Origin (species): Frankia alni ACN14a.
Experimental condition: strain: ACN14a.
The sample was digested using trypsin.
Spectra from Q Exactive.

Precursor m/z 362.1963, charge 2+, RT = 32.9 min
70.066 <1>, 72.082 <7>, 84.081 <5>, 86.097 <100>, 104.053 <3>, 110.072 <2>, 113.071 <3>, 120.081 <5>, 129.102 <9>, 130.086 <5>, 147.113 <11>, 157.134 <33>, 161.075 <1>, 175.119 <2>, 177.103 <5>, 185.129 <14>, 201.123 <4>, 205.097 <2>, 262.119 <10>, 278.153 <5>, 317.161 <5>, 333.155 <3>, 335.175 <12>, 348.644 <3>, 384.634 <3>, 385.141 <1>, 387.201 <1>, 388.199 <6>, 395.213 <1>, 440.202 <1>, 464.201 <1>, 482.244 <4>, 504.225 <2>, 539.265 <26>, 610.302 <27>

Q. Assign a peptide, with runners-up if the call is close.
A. LAGFGMK
Confidence in the match: very high

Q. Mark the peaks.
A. y1 (147.113), y2 (278.153), y3 (335.175), y4 (482.244), y5 (539.265), y6 (610.302), b2 (185.129), y1-H2O (129.102), y1-NH3 (130.086), a2 (157.134), internal-GF-CO (177.103), internal-GF (205.097), internal-GFG (262.119), internal-AGFG (333.155), imm(K-NH3) (84.081), imm(L/I) (86.097), imm(M) (104.053), imm(F) (120.081)